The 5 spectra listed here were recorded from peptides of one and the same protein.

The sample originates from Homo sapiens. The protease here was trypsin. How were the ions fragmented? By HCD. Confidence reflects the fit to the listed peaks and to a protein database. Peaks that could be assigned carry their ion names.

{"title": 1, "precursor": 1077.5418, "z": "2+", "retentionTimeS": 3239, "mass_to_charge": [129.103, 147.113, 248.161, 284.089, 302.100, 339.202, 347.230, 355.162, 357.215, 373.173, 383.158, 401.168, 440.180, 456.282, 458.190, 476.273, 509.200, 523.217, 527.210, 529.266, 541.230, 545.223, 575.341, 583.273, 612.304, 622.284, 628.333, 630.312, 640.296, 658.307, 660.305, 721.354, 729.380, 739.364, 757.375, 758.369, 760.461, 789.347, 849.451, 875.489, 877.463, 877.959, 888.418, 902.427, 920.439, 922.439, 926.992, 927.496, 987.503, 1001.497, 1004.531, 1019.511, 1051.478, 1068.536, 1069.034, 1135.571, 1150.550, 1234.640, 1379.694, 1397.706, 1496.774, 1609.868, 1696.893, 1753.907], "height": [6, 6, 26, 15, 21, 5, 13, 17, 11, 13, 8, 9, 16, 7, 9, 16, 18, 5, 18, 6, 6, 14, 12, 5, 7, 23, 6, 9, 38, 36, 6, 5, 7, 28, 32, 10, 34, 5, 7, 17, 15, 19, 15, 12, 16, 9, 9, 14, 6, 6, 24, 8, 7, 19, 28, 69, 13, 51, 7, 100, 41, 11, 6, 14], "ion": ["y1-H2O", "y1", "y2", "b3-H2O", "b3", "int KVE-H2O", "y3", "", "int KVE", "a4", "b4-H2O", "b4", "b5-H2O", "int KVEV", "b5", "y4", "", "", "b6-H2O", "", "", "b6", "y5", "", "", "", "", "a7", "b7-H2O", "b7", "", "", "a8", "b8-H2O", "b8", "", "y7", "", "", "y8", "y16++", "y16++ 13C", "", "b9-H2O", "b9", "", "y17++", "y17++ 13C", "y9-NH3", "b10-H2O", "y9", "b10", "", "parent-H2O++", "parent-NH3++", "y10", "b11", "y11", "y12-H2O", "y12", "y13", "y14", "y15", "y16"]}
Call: EGDVGSLVYVMEDGKVEVTK (99%)

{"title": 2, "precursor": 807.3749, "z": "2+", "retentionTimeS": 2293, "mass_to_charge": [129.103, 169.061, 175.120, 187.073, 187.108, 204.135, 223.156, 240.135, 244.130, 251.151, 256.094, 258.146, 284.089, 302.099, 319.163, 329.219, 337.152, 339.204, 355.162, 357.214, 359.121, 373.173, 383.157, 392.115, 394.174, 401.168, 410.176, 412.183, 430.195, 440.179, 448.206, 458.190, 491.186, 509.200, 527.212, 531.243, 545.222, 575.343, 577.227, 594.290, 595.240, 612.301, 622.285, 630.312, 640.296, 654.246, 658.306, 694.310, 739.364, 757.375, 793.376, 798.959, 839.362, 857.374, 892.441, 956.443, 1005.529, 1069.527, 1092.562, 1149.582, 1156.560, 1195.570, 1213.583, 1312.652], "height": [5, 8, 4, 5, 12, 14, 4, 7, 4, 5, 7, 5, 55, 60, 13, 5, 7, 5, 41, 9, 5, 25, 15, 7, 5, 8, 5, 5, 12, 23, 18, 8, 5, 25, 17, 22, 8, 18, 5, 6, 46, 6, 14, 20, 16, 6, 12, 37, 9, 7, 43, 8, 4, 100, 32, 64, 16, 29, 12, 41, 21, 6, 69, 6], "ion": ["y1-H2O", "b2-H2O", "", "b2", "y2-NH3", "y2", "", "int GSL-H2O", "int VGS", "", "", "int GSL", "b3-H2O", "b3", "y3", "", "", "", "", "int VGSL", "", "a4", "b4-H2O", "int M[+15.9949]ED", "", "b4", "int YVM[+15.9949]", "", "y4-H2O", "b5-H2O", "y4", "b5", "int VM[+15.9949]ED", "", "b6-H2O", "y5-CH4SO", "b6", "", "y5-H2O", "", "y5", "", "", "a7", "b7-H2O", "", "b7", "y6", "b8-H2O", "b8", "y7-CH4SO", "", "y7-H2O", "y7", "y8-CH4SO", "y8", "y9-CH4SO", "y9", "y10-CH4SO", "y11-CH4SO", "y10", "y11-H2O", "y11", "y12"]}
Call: EGDVGSLVYVM[+15.9949]EDGK (99%)

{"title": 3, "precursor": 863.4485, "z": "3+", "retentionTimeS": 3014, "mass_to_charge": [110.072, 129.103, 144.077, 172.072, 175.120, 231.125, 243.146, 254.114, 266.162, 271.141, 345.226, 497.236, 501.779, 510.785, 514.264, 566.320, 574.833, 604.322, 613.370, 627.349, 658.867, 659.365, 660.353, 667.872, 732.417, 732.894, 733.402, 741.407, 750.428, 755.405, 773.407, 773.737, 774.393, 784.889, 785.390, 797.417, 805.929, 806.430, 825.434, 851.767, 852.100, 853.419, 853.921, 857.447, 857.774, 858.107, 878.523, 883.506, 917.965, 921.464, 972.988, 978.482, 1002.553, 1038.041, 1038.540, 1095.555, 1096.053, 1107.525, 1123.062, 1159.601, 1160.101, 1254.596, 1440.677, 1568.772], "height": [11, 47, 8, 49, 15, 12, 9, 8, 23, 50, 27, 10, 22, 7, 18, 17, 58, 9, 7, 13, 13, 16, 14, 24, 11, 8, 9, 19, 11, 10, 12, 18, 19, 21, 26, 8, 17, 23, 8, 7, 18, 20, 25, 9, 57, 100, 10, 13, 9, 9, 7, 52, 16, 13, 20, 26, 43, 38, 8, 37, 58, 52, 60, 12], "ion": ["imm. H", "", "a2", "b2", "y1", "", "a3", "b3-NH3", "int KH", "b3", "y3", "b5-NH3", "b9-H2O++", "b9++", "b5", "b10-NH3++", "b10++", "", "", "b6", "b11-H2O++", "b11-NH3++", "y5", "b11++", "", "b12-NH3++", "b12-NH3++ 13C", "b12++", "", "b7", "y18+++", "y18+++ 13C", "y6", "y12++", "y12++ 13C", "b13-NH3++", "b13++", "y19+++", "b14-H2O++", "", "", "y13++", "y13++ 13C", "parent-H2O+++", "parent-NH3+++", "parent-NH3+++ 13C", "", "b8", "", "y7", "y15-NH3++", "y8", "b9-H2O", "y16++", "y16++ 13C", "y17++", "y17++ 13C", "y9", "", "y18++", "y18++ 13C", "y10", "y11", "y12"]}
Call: NGVKDIQKHKWFEGFNWEGLR (99%)

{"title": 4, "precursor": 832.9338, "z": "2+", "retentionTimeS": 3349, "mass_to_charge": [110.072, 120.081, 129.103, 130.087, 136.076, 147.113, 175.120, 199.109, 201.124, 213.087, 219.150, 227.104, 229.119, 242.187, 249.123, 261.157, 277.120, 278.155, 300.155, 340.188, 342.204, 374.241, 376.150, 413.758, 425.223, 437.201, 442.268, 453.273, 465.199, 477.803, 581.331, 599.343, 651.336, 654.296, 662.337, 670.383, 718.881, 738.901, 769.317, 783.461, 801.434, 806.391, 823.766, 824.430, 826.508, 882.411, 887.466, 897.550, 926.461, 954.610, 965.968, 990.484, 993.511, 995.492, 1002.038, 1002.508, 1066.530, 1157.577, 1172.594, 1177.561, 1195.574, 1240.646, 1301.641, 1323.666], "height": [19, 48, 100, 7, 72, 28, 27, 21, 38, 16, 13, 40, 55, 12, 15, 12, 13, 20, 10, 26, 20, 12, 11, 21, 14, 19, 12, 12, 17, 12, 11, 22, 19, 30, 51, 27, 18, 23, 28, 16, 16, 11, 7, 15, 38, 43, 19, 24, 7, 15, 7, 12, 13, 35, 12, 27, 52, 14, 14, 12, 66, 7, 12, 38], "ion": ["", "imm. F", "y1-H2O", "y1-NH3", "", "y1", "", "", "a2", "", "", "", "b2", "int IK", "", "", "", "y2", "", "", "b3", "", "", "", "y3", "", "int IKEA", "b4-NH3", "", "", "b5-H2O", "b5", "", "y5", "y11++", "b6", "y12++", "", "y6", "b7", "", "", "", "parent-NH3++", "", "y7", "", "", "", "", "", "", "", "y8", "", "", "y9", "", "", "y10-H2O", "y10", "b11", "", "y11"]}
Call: DLIKEAILDNDFMK (99%)

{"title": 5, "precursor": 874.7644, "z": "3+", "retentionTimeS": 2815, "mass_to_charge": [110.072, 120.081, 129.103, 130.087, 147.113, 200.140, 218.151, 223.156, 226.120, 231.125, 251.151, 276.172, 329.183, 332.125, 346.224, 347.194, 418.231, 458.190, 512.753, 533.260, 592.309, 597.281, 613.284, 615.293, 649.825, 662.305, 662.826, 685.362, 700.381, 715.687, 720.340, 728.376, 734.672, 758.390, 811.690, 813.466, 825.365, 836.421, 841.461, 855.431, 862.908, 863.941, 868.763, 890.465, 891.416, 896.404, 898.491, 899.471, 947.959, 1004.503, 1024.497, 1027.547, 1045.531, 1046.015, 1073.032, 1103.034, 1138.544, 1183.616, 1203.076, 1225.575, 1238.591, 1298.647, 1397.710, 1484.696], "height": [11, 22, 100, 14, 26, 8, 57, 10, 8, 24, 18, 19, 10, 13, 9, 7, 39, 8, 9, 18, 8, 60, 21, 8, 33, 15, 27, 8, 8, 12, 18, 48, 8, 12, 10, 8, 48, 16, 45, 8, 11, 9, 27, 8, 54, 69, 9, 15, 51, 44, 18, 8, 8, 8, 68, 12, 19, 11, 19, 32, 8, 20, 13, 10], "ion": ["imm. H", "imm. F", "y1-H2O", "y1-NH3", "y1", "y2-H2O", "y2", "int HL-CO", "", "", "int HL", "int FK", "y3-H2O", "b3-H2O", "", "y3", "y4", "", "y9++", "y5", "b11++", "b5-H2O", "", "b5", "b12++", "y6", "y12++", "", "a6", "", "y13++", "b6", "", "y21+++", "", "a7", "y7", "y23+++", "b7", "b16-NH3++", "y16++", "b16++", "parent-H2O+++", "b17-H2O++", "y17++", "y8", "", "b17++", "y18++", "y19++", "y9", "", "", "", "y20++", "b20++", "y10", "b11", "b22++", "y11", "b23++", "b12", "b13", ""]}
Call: DSFKHLIGGLDDVSNKAYEDAEAK (99%)

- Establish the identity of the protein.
  cGMP-dependent protein kinase 1 (PRKG1, Q13976).

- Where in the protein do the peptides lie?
  DLIKEAILDNDFMK (92-105), EGDVGSLVYVMEDGK (133-147), EGDVGSLVYVMEDGKVEVTK (133-152), DSFKHLIGGLDDVSNKAYEDAEAK (319-342), NGVKDIQKHKWFEGFNWEGLR (608-628).

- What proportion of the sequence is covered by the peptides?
  covered=79; length=671 residues; coverage=12%